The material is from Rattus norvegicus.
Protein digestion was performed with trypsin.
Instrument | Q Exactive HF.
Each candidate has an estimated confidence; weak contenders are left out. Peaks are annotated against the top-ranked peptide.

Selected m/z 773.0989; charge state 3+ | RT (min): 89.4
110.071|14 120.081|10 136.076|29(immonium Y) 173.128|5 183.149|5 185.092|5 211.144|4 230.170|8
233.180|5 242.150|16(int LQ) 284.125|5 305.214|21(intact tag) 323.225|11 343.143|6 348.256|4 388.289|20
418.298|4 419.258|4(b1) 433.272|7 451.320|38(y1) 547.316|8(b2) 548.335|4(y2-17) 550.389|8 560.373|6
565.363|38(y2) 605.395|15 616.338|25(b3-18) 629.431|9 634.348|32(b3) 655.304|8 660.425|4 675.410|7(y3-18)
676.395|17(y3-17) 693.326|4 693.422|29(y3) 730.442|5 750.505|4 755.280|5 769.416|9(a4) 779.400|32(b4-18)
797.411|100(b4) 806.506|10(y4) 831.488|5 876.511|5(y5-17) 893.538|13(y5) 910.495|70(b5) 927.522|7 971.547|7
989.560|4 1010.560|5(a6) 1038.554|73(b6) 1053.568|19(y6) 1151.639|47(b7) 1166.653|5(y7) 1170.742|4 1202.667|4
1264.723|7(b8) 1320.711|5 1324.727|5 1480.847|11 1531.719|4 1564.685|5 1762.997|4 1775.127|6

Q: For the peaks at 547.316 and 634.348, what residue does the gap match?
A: The difference is 87.032, which corresponds to serine (S), residue mass 87.032.

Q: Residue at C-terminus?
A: Lysine, written K.

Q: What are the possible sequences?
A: [+304.2071]-NQSYLQLLC[+57.0215]SLQNK[+304.2071]
Est. probability: 99%

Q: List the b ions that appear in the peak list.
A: b1, b2, b3, b4, b5, b6, b7 and b8.